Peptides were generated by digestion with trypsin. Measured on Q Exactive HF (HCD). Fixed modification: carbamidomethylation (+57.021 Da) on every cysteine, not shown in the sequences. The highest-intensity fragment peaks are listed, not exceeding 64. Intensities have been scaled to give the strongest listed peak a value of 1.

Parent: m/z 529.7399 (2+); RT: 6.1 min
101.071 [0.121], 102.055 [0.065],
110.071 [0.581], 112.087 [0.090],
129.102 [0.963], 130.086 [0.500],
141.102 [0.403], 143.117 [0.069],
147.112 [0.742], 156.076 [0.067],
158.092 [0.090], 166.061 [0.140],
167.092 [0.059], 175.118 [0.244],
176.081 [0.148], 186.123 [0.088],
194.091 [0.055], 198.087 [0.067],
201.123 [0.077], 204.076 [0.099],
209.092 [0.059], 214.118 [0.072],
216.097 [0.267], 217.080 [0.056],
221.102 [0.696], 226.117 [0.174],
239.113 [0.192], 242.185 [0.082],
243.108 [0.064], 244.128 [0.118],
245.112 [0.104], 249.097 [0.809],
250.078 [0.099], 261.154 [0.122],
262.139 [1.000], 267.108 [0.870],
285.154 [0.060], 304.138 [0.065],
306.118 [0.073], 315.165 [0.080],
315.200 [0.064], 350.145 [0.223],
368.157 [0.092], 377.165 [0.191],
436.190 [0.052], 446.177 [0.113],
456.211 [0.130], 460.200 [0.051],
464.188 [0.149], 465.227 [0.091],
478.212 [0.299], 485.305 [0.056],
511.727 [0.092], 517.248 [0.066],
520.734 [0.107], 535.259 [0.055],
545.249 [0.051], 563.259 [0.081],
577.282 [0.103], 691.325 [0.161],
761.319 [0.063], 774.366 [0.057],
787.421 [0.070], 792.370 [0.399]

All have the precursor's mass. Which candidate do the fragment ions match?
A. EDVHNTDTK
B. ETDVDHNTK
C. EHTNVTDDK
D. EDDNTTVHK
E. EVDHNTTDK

Chosen: C (EHTNVTDDK).

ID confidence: 0.99
Ion assignments: 102.06 a1, 110.07 immonium H, 129.10 y1-H2O, 130.09 y1-NH3, 147.11 y1, 186.12 NV-CO internal, 198.09 TN-H2O internal, 201.12 VT internal, 214.12 NV internal, 216.10 TN internal, 217.08 TD internal, 239.11 a2, 244.13 y2-H2O, 245.11 y2-NH3, 249.10 b2-H2O, 262.14 y2, 267.11 b2, 315.17 TNV internal, 350.15 b3-H2O, 368.16 b3, 377.17 y3, 456.21 y8-H2O++, 460.20 y4-H2O, 464.19 b4-H2O, 478.21 y4, 520.73 prec-H2O++, 563.26 b5-H2O, 577.28 y5, 691.33 y6, 774.37 y7-H2O, 792.37 y7